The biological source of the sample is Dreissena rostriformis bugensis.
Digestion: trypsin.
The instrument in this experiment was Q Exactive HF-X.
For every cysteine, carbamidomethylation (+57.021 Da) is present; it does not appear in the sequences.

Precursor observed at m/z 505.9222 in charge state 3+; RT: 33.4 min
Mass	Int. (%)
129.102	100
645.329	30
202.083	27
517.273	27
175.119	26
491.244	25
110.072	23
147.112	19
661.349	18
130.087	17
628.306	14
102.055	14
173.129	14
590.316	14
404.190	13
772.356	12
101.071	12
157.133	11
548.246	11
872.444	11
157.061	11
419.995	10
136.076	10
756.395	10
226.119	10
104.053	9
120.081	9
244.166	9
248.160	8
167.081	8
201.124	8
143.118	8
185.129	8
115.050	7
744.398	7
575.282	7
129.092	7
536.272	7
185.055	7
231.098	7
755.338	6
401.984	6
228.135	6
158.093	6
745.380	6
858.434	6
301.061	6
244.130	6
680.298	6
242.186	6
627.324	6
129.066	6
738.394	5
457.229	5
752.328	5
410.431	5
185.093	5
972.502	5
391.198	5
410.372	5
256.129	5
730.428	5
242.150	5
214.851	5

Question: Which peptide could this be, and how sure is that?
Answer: SNVDKNNVQLNDR
Chance of being right: 99%
Close rivals: none in contention

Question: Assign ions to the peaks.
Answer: y(1) at 175.119, y(3) at 404.190, y(4) at 517.273, y(5) at 645.329, y(6) at 744.398, y(7) at 858.434, y(8) at 972.502, b(2) at 202.083, b(7) at 772.356, y(1)-17 at 158.093, y(5)-18 at 627.324, y(5)-17 at 628.306, b(2)-17 at 185.055, b(7)-17 at 755.338, b(9)-18^2 at 491.244, imm(Q) at 101.071

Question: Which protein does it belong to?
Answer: Uncharacterized protein (DPMN_134997, A0A9D4JFD7, Dreissena polymorpha), residues 221 to 233.

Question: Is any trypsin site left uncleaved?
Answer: The missed-cleavage count is 1, with no cut after K5.

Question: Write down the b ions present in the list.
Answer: b2 and b7.

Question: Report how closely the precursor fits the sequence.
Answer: The theoretical value, m/z 505.9219, yields a relative error of +0.7 ppm.